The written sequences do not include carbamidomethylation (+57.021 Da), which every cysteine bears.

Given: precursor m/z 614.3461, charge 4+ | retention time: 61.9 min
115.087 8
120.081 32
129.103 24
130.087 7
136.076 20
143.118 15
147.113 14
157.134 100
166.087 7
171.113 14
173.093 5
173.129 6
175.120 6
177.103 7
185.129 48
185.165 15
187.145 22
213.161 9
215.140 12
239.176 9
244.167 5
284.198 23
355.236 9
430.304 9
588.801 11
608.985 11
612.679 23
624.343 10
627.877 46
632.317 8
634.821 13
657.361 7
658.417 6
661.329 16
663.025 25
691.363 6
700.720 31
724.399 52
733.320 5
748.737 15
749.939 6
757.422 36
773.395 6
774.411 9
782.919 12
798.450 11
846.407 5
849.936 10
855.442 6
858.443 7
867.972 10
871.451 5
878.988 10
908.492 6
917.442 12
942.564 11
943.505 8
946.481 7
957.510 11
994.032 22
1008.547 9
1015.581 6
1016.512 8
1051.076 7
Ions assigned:
y1-H2O	129.103
y1-NH3	130.087
internal-VA-CO	143.118
y1	147.113
a2	157.134
internal-VA	171.113
b2	185.129
internal-LV-CO	185.165
internal-IT-CO	187.145
internal-LV	213.161
internal-IT	215.140
b3	284.198
b4	355.236
y4	430.304
y12++	627.877
y6	658.417
y18+++	663.025
y19+++	700.720
y20+++	724.399
y21+++	757.422
b8	858.443
y16++	878.988
y9	942.564
y17++	943.505
b9	957.510
y18++	994.032
Peptide call: ALVAITECVKDPSKGNLLDLAVK [almost certain, 99%]
Modified residues: only the fixed ones; Monoisotopic mass: 2453.3563 Da; Intensity explained: 62%; Measured neutral mass: 2453.355 Da; Residues the ladder does not order: A1-L2, K10-D11, P12-K14, G15-L17, L18-D19, L20-V22

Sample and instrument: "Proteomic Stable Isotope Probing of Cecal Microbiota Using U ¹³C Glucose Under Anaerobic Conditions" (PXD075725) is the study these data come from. Recorded for this sample: organism: mouse cecal microbiota; treatment: 100% U-13C glucose labelling; medium: deoxygenated M9 medium with 0.3 g/L sodium thioglycolate; setting: anaerobic incubation. enzyme=trypsin. MS/MS on Orbitrap Fusion Lumos, fragmentation by HCD.